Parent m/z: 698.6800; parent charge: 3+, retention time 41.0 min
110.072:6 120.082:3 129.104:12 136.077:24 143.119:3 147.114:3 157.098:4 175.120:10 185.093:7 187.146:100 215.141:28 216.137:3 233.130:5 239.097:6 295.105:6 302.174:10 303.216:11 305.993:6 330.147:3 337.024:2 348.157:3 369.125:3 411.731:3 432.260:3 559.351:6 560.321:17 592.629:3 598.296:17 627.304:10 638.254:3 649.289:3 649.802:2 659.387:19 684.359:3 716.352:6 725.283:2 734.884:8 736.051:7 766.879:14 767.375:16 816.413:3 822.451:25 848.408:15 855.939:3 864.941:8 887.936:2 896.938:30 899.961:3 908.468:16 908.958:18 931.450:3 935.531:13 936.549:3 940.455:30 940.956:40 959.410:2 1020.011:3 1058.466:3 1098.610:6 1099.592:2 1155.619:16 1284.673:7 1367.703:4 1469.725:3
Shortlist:
1) TISPYTM(+15.99)EGYLYVQEKR 90%
Mods: oxidation on M7
Elemental formula: C94H144N22O30S
Matched intensity: 79%
Cleavages seen: 15 of 16
Neutral mass: 2093.018 Da
Order not shown by the fragments: T1-I2
What each peak is:
136.08 → immonium Y
157.10 → internal SP-28
175.12 → y1
185.09 → internal SP
187.15 → a2
215.14 → b2
302.17 → b3
303.22 → y2
330.15 → internal SPY-18
348.16 → internal SPY
411.73 → y6^2+
432.26 → y3
560.32 → y4
598.30 → y14^3+
627.30 → y15^3+
638.25 → internal PYTM(+15.99)E
659.39 → y5
684.36 → y11-64^2+
716.35 → y11^2+
734.88 → y12-64^2+
766.88 → y12^2+
767.38 → y12^2+ M+1
816.41 → y13-64^2+
822.45 → y6
848.41 → y13^2+
864.94 → y14-64^2+
887.94 → y14-18^2+
896.94 → y14^2+
931.45 → y15-18^2+
935.53 → y7
940.46 → y15^2+
940.96 → y15^2+ M+1
1098.61 → y8
1155.62 → y9
1284.67 → y10
1367.70 → y11-64

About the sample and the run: Organism: Homo sapiens. The peptides result from digestion with trypsin. Fragmentation was done with HCD.